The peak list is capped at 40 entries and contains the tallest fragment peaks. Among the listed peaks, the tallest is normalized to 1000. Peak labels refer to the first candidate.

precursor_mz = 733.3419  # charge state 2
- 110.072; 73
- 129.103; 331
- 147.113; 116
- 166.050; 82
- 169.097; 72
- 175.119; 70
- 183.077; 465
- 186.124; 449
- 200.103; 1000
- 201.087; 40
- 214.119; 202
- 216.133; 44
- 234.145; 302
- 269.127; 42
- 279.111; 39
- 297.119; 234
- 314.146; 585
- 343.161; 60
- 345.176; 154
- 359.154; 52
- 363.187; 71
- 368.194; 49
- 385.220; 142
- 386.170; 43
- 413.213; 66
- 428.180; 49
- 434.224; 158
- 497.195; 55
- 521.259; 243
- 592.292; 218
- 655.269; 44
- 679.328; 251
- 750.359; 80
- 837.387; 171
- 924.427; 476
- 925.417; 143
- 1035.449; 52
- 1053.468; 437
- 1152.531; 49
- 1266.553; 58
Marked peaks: 129.10 y1-H2O, 147.11 y1, 183.08 b2-NH3, 186.12 internal NV-CO, 200.10 b2, 201.09 internal AE, 214.12 internal NV, 216.13 y2-H2O, 234.15 y2, 297.12 b3-NH3, 314.15 b3, 343.16 internal NVE, 345.18 y3-H2O, 359.15 internal ASAE, 363.19 y3, 385.22 a4, 413.21 b4, 434.22 y4, 521.26 y5, 592.29 y6, 679.33 y7, 750.36 y8, 837.39 y9, 924.43 y10, 1035.45 y11-H2O, 1053.47 y11, 1152.53 y12
Plausible peptides:
  AQNVESSASASAESK | firm
Mods: none
Molecular formula: C57H96N18O27
Calculated mass: 1464.6692 Da
Bonds covered: 13 of 14
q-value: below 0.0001
Protein's organism: Neurospora crassa
Neutral mass: 1464.669 Da

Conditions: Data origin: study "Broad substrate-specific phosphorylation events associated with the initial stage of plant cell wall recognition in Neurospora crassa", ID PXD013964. Species of origin: Neurospora crassa. The sample: strain: FGSC 2489; genotype: wild type; medium: Vogel's salts, pre-grown on 2% sucrose; treatment: D-galacturonic acid + L-rhamnose; dose: 1 mM each; time: 2 minute. Peptides were generated by digestion with trypsin. Analysis was carried out on Q Exactive.